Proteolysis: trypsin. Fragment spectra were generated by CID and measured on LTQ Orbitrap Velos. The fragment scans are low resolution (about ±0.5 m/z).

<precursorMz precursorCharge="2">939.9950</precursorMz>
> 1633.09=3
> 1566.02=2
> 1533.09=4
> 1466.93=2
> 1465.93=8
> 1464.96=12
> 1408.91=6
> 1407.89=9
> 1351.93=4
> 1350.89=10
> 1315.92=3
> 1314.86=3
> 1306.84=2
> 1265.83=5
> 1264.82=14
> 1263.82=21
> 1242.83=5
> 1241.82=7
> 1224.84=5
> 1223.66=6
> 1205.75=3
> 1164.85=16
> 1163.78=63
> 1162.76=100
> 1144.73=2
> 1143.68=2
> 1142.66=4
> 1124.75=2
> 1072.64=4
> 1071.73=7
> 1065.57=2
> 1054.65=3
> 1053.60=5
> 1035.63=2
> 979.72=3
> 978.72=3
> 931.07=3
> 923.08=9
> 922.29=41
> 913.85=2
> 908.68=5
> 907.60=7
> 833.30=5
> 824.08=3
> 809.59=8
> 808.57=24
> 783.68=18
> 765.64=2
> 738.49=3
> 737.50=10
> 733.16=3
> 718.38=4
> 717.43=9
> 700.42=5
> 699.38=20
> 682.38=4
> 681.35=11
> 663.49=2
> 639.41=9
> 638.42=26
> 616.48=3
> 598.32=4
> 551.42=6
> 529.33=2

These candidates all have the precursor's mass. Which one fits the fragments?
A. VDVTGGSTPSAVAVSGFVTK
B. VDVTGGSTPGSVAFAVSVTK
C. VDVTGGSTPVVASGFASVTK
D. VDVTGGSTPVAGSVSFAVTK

A - VDVTGGSTPSAVAVSGFVTK. In terms of matched b and y ions, the counts are 23 for A, 14 for B, 15 for C and 16 for D.

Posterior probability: 0.99
Peak assignments: 529.33: b6 | 551.42: y5 | 598.32: b7-H2O | 616.48: b7 | 638.42: y6 | 639.41: y6 M+1 | 699.38: b8-H2O | 717.43: b8 | 718.38: b8 M+1 | 733.16: y16^2+ | 737.50: y7 | 738.49: y7 M+1 | 783.68: y17^2+ | 808.57: y8 | 809.59: y8 M+1 | 907.60: y9 | 931.07: precursor-H2O^2+ | 978.72: y10 | 1053.60: b12-H2O | 1054.65: b12-H2O M+1 | 1071.73: b12 | 1072.64: b12 M+1 | 1124.75: b13-H2O | 1142.66: b13 | 1143.68: b13 M+1 | 1162.76: y12 | 1163.78: y12 M+1 | 1223.66: b14-H2O | 1224.84: b14-H2O M+1 | 1241.82: b14 | 1242.83: b14 M+1 | 1263.82: y13 | 1264.82: y13 M+1 | 1350.89: y14 | 1351.93: y14 M+1 | 1407.89: y15 | 1408.91: y15 M+1 | 1464.96: y16 | 1465.93: y16 M+1 | 1566.02: y17